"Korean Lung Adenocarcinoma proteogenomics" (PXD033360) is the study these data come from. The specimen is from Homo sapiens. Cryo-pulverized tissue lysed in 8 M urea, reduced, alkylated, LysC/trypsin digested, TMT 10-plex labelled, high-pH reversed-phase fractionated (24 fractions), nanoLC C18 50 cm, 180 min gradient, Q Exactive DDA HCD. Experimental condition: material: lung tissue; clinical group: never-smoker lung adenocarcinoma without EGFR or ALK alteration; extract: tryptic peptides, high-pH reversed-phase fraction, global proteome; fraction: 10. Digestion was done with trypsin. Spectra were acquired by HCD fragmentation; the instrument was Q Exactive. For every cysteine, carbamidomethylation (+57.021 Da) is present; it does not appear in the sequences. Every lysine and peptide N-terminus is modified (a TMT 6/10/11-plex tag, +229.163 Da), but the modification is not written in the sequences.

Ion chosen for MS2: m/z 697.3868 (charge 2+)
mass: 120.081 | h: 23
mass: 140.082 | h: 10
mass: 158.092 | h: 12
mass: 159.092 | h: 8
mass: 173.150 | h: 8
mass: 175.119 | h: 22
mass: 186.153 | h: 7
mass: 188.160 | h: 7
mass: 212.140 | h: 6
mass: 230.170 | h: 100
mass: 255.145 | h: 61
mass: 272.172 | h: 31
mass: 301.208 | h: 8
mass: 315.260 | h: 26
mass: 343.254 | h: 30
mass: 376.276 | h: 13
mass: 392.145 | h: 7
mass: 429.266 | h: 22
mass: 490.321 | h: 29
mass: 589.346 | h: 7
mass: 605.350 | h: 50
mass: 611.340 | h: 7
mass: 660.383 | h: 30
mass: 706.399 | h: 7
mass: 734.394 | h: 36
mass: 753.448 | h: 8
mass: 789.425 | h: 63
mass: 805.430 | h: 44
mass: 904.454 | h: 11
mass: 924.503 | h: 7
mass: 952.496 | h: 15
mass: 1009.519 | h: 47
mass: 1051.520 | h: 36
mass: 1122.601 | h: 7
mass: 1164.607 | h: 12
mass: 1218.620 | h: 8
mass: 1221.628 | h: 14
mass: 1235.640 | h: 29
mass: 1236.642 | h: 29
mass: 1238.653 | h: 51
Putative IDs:
#1 LFDQ(deam)AFGLPR (high, 99%)
PTMs: deamidation on Q4 | Chemical formula: C63[13C]4H101N14[15N]O17 | Theoretical neutral mass: 1392.7604 Da | Cleavages seen: 9 of 9 | Taxon: Homo sapiens | Order not shown by the fragments: none
Explained peaks:
- F immonium, 120.081
- y1-NH3, 158.092
- y1, 175.119
- whole tag, 230.170
- y2-NH3, 255.145
- y2, 272.172
- a1, 315.260
- b1, 343.254
- FDQ(deam) internal, 392.145
- b2, 490.321
- y5, 589.346
- b3, 605.350
- y6, 660.383
- a4, 706.399
- b4, 734.394
- y7, 789.425
- b5, 805.430
- y8, 904.454
- a6, 924.503
- b6, 952.496
- b7, 1009.519
- y9, 1051.520
- b8, 1122.601